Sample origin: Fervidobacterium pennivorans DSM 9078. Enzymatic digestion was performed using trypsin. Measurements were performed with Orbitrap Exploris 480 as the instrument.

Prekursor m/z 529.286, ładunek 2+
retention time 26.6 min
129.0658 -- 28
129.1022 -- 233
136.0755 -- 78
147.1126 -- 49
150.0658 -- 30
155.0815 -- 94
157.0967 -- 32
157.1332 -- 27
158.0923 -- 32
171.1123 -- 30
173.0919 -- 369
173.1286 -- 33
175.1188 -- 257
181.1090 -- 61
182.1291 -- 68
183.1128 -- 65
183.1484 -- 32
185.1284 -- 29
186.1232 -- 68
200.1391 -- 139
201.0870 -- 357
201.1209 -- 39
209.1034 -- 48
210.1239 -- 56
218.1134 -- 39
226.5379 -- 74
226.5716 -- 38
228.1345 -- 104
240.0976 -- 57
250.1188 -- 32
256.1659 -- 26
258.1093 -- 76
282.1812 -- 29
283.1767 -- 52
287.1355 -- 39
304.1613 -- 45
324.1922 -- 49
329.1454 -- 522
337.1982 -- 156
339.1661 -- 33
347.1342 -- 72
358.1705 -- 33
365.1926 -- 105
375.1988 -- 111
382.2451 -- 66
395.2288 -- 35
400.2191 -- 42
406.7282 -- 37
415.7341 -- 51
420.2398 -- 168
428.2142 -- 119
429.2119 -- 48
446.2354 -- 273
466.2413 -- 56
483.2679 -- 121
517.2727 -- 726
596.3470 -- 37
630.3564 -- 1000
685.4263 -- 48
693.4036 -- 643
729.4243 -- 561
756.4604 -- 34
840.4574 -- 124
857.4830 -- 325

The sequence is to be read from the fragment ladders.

The neutral mass is 1056.557 Da for the 2+ precursor at m/z 529.286.

y series, reading in from the C-terminus, initial value water plus a proton (19.018):
y1 175.1188: +156.1010 = R
y2 304.1613: +129.0425 = E
y3 375.1988: +71.0375 = A
y4 446.2354: +71.0366 = A
y5 517.2727: +71.0373 = A
y6 630.3564: +113.0837 = L/I
y7 729.4243: +99.0679 = V
y8 857.4830: +128.0587 = Q
From the last y ion up to MH+: 200.08 = a gap that could be A + E

b ladder, read from the N-terminal end, beginning with a proton (1.007):
b2 201.0870: +200.0797 = a gap that could be A + E
b3 329.1454: +128.0584 = Q
b4 428.2142: +99.0688 = V

Partial sequence: [200.0797 Da]QVLAAAER. Mass does not tell L from I, so L stands for either.

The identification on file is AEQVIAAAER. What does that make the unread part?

200.0797 Da is AE, whose residues add up to 200.080.
Calculated mass 1056.556 Da; observed 1056.557 Da.

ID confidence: near certain
Fragment matches: 630.3564: y6, 517.2727: y5, 729.4243: y7, 329.1454: b3, 173.0919: a2, 201.0870: b2, 857.4830: y8, 446.2354: y4, 175.1188: y1, 420.2398: y8-H2O(2+), 200.1391: int(QV-CO), 840.4574: y8-NH3, 428.2142: b4, 375.1988: y3, 228.1345: int(QV), 258.1093: int(EQ), 240.0976: int(EQ-H2O), 429.2119: y4-NH3, 304.1613: y2, 400.2191: a4, 287.1355: y2-NH3, 358.1705: y3-NH3, 158.0923: y1-NH3, 185.1284: int(IA), 157.1332: int(IA-CO), 256.1659: int(IAA)